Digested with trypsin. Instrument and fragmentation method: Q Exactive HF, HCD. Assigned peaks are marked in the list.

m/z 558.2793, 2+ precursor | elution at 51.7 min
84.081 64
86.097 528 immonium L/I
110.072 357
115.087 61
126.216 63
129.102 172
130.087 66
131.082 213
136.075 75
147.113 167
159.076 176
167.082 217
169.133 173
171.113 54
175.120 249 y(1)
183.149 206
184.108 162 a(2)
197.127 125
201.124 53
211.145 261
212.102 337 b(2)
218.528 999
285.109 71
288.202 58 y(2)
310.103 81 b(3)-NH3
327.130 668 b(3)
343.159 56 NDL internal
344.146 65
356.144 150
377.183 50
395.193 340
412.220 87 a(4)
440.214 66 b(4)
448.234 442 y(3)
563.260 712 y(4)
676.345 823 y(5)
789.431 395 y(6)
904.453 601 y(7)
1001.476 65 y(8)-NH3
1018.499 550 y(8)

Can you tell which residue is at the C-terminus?
Arginine (R)

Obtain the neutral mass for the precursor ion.
First m/z − 1.00728, then × 2: 1114.544 Da.

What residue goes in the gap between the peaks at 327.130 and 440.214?
Gap 113.084: leucine or isoleucine (L/I), residue mass 113.084.

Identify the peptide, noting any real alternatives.
PNDLIDC[Carbamidomethyl]IR (high)

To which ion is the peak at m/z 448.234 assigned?
m/z 448.234 is assigned as y(3), that is, the last 3 residues (CIR), charge 1+.

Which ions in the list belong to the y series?
y1, y2, y3, y4, y5, y6, y7 and y8.

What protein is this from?
Glycerol-3-phosphate dehydrogenase [NAD(+)], cytoplasmic (Gpdh1, P13706), residues 336 to 344; number of other genes with the same peptide: 1.

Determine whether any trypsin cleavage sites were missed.
None were missed.